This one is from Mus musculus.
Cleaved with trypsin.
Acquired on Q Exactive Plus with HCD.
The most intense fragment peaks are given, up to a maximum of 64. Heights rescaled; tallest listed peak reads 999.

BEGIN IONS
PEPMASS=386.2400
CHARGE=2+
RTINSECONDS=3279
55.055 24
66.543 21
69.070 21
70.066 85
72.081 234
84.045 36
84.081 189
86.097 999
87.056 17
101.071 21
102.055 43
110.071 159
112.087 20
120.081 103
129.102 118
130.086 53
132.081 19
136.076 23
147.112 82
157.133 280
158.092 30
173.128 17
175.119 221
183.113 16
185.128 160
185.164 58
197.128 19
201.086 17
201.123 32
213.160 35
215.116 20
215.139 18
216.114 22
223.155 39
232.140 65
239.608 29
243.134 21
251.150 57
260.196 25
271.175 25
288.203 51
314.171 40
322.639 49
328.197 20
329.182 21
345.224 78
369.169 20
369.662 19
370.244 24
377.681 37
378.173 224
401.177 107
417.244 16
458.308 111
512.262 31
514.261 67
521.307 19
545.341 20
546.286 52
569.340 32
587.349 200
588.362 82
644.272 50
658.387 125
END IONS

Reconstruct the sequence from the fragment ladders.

The neutral mass is 770.465 Da for the 2+ precursor at m/z 386.2400.

y ladder, read from the C-terminal end, beginning with water plus a proton (19.018):
y1 175.119: +156.101 = R
y2 232.140: +57.021 = G
y3 345.224: +113.084 = L/I
y4 458.308: +113.084 = L/I
y5 587.349: +129.041 = E
y6 658.387: +71.038 = A
MH+ - last y ion: 113.09 = L/I

b series, read from the N-terminus, beginning at a proton (1.007):
b2 185.128: +184.121 = possibly A + L/I (order not shown)
b3 314.171: +129.043 = E

Peptide match LAELIGR; calc. mass 770.465 Da. These steps cannot tell L from I.

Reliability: 0.99
Peak assignments:
imm L/I	86.097
a2+	157.133
y1+	175.119
y5+	587.349
b2+	185.128
y6+	658.387
y4+	458.308
y3+	345.224
y2+	232.140
imm E	102.055
b3+	314.171
imm E-H2O	84.045
y5-H2O+	569.340
y1-NH3+	158.092
internal-EL	243.134
y3-NH3+	328.197
imm R-NH3	112.087
y2-NH3+	215.116
internal-EL-CO	215.139
internal-AE	201.086
Looks chimeric with: REDLVEEIR, charge 3, m/z 386.88; its peaks: y2+ 288.203, b3+ 401.177, y3+ 417.244, b4+ 514.261, y4+ 546.286